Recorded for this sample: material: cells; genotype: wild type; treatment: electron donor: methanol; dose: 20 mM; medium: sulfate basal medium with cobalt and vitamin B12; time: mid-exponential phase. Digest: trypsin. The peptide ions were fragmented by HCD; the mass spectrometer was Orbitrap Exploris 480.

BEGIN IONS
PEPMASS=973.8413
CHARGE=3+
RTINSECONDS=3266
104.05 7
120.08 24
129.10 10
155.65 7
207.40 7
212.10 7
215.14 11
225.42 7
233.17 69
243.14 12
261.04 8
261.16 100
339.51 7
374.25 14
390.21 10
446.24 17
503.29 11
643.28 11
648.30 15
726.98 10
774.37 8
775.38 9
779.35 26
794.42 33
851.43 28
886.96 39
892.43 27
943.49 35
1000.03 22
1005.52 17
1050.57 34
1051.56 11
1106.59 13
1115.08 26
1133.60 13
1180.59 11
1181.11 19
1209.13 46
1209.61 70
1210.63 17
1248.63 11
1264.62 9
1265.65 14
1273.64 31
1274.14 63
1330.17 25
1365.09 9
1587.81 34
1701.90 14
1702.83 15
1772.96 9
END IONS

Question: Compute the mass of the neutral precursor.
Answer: Multiplying (m/z − 1.00728) by 3 gives a neutral mass of 2918.502 Da.

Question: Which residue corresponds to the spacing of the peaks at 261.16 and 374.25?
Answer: The separation is 113.09, consistent with leucine or isoleucine (L/I) at residue mass 113.08.

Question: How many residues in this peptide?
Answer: A total of 26 residues.

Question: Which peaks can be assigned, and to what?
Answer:
m/z 261.16: b2
m/z 233.17: a2
m/z 1274.14: y23^2 13C
m/z 1209.13: y22^2
m/z 886.96: y16^2
m/z 943.49: y17^2
m/z 1050.57: y19^2
m/z 1587.81: y14
m/z 794.42: y14^2
m/z 1273.64: y23^2
m/z 851.43: y15^2
m/z 892.43: y8
m/z 779.35: y7
m/z 1115.08: y20^2
m/z 1330.17: y24^2
m/z 120.08: Imm-F
m/z 1000.03: y18^2
m/z 446.24: y4
m/z 1005.52: y9
m/z 648.30: y6
m/z 374.25: b3
m/z 1133.60: y10
m/z 1106.59: y20-NH3^2
m/z 243.14: IE internal
m/z 503.29: b4
m/z 215.14: TL internal
m/z 1248.63: y11
m/z 1180.59: y21^2
m/z 390.21: FIE internal
m/z 1264.62: y23-H2O^2
m/z 212.10: NP internal
m/z 104.05: Imm-M

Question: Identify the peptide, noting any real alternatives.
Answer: LFIEGMETLLANPELDKLIMSDEAAR
Est. probability: 99%

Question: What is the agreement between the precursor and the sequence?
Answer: The m/z should be 973.8329 in theory, so the error is +8.6 ppm.

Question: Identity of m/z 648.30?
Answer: The peak at m/z 648.30 comes from y6, that is, the last 6 residues (SDEAAR), charge 1+.

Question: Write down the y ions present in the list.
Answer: y4, y6, y7, y8, y9, y10, y11, y14, y15, y16, y17, y18, y19, y20, y21, y22, y23 and y24.

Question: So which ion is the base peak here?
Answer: For m/z 261.16, the assignment is b2: the first 2 residues (LF), charge 1+.